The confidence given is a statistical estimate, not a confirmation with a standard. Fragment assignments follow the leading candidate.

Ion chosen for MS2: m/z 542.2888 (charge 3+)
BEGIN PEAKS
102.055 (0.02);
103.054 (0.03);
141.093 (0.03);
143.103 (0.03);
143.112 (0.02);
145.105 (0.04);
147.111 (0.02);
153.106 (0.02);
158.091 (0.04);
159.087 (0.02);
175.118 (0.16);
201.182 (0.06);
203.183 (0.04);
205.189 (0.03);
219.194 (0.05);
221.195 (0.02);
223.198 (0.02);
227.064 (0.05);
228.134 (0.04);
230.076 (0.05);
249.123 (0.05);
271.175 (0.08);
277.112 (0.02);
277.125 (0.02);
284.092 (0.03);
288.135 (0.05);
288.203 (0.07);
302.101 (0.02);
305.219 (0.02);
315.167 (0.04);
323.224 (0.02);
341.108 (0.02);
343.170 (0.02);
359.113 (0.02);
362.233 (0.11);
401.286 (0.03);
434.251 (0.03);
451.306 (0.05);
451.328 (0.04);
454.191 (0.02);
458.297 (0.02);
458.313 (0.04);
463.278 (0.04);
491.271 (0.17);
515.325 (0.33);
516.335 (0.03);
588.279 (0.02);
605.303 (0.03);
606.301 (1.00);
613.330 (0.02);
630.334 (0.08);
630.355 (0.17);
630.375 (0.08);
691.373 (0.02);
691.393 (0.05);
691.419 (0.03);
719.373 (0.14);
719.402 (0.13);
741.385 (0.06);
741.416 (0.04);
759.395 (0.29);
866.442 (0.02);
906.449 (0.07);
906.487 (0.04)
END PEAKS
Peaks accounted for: y1 +R (175.118), y2 +I (288.203), y3 +I (401.286), y4 +G (458.313), y5 +G (515.325), y6 +D (630.355), y7 +E (759.395), b1 +[iTRAQ8plex]-G (362.233), b2 +E (491.271), b3 +D (606.301), b5 +LF (866.442), y1-NH3 (158.091), y2-NH3 (271.175), y6-NH3 (613.330), y7-H2O (741.385), a2 (463.278), internal-GGI (228.134), internal-DGG (230.076), imm(E) (102.055)
Rank 1: [iTRAQ8plex]-GEDLFEDGGIIR
How sure: 99%
Mods: an iTRAQ 8-plex tag on the N-terminus
Formula: C64[13C]7H113N18[15N]O24
Mass error: +2.1 ppm
Backbone bonds with an ion: 10 of 11
Residues the ladder does not order: L4-F5

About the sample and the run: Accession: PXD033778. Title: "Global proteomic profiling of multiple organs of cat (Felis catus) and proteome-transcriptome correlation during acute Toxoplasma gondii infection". Derived from Felis catus. Conditions of this sample: time: 7 days post-infection. Proteins were cut into peptides with trypsin. The measurements were made on TripleTOF 5600.